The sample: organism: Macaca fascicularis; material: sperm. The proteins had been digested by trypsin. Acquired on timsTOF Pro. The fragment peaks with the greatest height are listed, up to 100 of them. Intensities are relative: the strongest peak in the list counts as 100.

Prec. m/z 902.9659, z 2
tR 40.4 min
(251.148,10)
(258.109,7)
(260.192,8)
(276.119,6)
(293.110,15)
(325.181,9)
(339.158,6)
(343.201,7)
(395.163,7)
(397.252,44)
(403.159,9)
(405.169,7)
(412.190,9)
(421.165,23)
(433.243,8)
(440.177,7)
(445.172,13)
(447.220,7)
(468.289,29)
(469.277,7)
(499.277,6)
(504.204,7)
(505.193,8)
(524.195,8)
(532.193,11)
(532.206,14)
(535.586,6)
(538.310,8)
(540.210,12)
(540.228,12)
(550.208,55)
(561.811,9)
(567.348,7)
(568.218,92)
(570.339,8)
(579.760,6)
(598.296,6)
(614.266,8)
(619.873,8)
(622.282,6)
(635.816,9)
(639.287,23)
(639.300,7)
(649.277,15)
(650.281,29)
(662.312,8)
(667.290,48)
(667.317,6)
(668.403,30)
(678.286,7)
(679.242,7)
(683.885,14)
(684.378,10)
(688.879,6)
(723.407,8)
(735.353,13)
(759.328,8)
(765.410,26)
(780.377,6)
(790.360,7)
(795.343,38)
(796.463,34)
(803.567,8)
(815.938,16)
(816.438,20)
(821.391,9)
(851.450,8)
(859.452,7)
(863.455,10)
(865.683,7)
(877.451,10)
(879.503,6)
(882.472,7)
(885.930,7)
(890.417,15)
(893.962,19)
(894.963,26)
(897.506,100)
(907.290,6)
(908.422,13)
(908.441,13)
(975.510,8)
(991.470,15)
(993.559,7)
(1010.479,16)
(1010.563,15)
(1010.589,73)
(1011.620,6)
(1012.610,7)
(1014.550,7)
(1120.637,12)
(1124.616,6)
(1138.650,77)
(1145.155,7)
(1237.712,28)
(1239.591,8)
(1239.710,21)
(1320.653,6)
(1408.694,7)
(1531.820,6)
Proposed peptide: SSTYEVQLTQTVAHLK, probability 99%
Formula: C79H129N21O27
Theoretical neutral mass: 1803.9367 Da
Explained intensity: 61%
Backbone bonds with an ion: 14 of 15
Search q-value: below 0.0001
Precursor neutral mass: 1803.917 Da
Fragment ions: 897.506 y8; 568.218 b5; 1138.650 y10; 1010.589 y9; 550.208 b5-H2O; 667.290 b6; 397.252 y3; 795.343 b7; 796.463 y7; 668.403 y6; 468.289 y4; 1237.712 y11; 765.410 y13++; 421.165 b4-H2O; 816.438 y14++ isotope; 893.962 prec-H2O++; 815.938 y14++; 293.110 int(YE); 649.277 b6-H2O; 890.417 b8-H2O; 991.470 b9-H2O; 683.885 y12++; 908.441 b8; 1120.637 y10-H2O; 540.228 a5; 251.148 int(HL); 821.391 b15-NH3++; 260.192 y2; 1408.694 b13; 567.348 y5; 993.559 y9-NH3; 859.452 y15++; 258.109 b3-H2O; 879.503 y8-H2O; 276.119 b3